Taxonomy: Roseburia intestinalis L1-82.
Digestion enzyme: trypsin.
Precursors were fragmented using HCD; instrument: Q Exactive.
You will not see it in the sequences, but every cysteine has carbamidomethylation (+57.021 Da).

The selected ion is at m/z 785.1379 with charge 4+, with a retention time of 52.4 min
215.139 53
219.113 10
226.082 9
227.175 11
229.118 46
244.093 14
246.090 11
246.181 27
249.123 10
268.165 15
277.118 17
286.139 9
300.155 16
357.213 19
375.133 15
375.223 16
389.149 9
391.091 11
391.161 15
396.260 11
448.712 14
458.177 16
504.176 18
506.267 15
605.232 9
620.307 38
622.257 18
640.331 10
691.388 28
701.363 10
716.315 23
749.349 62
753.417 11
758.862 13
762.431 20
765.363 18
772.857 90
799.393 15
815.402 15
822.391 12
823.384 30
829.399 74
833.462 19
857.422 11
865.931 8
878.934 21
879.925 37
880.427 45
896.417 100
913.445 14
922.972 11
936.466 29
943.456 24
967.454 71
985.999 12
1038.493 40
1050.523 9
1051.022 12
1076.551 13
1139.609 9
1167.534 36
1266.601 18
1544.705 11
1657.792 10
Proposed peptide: ITPGLKEDLCKDCDLIVEAAFENMEVK - 0.99
Molecular formula: C135H221N33O46S3 | Monoisotopic mass: 3136.5131 Da | Matched intensity: 64% | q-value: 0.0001
Ions assigned:
215.139: b2
219.113: internal-AF
226.082: internal-EN-H2O
227.175: internal-LI
229.118: internal-DL
244.093: internal-EN
246.090: internal-NM
246.181: y2
249.123: internal-FE-CO
268.165: internal-PGL
277.118: internal-FE
300.155: internal-VEA
357.213: y3-H2O
375.133: internal-ENM
375.223: y3
389.149: internal-DLC
391.091: internal-DCD
391.161: internal-FEN
396.260: internal-PGLK
448.712: y7 2+
504.176: internal-DCDL
506.267: y4
620.307: y5
640.331: internal-PGLKED
749.349: y6
823.384: b14 2+
879.925: b15 2+
880.427: b15 2+ M+1
896.417: y7
936.466: b16 2+
967.454: y8
985.999: b17 2+
1038.493: y9
1050.523: b18 2+
1051.022: b18 2+ M+1
1167.534: y10
1266.601: y11